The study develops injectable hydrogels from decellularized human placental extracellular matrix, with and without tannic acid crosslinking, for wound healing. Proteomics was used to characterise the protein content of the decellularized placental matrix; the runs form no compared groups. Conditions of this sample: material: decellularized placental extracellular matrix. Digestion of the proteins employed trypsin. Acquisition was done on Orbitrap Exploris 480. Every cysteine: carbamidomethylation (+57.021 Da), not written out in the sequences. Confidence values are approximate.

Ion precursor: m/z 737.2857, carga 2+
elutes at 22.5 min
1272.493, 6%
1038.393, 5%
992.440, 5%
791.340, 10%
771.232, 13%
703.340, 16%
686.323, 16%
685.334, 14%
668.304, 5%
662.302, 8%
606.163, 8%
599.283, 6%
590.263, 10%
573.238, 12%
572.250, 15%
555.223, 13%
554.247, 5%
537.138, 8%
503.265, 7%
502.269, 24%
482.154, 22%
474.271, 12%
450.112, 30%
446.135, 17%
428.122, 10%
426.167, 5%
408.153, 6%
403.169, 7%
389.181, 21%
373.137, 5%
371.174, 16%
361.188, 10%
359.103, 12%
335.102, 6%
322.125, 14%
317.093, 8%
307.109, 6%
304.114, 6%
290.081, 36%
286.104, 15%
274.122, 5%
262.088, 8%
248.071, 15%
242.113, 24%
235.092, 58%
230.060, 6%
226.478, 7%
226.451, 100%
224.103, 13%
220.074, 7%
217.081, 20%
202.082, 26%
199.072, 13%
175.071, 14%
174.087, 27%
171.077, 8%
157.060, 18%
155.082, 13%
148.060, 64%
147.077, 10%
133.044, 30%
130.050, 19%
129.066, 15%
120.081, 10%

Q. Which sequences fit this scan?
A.
1. NSPGSFICECSSE - very strong

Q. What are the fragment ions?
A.
148.060,y1
235.092,y2
322.125,y3
482.154,y4
771.232,y6
1272.493,y11
202.082,b2
590.263,b6
703.340,b7
130.050,y1-H2O
217.081,y2-H2O
304.114,y3-H2O
426.167,b5-NH3
572.250,b6-H2O
573.238,b6-NH3
685.334,b7-H2O
686.323,b7-NH3
174.087,a2
224.103,internal SPG-H2O
242.113,internal SPG
317.093,internal CSS-H2O
335.102,internal CSS
389.181,internal PGSF
450.112,internal CEC
502.269,internal PGSFI
120.081,F immonium
133.044,C(cam) immonium

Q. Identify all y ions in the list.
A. y1, y2, y3, y4, y6 and y11.

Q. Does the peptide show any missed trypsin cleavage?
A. Missed sites: 0.